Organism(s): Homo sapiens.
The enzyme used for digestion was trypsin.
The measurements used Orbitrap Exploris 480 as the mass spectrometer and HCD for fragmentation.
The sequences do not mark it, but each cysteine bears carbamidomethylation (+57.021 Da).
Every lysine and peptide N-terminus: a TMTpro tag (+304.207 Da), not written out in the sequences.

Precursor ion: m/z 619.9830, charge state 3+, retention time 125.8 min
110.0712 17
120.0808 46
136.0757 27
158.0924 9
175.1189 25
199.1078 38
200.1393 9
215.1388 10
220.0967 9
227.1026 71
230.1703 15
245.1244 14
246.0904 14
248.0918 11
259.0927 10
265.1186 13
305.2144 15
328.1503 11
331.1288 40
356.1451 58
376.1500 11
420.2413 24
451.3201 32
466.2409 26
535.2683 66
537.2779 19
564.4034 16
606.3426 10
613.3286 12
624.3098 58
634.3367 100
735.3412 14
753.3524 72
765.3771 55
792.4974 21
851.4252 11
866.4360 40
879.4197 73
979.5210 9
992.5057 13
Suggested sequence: N[Deamidated]DVMNLLESAGFSR
Confidence in the match: confident
Modifications: deamidation on N1; Molecular formula: C73[13C]7H129N19[15N]2O27S; Calculated mass: 1856.9263 Da; Matched intensity: 62%; Backbone bonds with an ion: 11 of 13; From protein: Structural maintenance of chromosomes protein 3 (SMC3, Q9UQE7); Taxon: Homo sapiens; Order not shown by the fragments: G11-S13
Peak annotations: immonium F (120.0808); y1-NH3 (158.0924); y1 (175.1189); y2-NH3 (245.1244); MN internal (246.0904); whole tag (305.2144); b1 (420.2413); y4 (466.2409); b2 (535.2683); y5 (537.2779); a3 (606.3426); y6 (624.3098); b3 (634.3367); y7-H2O (735.3412); y7 (753.3524); b4 (765.3771); a5 (851.4252); y8 (866.4360); b5 (879.4197); y9 (979.5210); b6 (992.5057)